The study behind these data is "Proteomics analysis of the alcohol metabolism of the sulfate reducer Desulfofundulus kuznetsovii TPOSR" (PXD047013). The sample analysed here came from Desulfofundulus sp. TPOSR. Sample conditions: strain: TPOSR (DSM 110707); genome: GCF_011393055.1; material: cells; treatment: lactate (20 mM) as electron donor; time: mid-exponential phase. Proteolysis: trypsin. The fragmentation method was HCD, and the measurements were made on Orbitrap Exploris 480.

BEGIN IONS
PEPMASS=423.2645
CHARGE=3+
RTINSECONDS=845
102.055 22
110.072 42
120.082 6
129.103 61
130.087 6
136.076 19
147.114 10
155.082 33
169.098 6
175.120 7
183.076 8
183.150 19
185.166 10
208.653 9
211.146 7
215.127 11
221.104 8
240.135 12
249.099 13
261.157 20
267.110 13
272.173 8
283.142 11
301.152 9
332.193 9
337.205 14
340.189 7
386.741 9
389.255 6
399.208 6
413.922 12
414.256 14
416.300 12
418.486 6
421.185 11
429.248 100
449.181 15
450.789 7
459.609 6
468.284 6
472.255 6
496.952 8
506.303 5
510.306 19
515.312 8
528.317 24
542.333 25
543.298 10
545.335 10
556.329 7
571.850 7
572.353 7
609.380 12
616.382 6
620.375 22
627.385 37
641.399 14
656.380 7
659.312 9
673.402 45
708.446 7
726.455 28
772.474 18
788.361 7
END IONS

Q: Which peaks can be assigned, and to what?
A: {"y1 +K": 147.114, "y2 +N": 261.157, "y3 +A": 332.193, "y4 +P": 429.248, "y4 2+": 215.127, "y5 +I": 542.333, "y6 +V": 641.399, "b6": 528.317, "b7 +V": 627.385, "b8 +V": 726.455, "y1-H2O": 129.103, "y1-NH3": 130.087, "b2-NH3": 211.146, "b6-H2O": 510.306, "b7-H2O": 609.380, "b8-H2O": 708.446, "int. PAN": 283.142, "int. AAGT": 301.152}

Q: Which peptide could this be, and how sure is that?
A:
* KVAAGTVVIPANK (prob. 0.99)

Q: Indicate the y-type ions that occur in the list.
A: y1, y2, y3, y4, y5 and y6.

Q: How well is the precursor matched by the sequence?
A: That is an error of +4.5 ppm, since the calculated m/z is 423.2626.

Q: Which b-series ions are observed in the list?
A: b6, b7 and b8.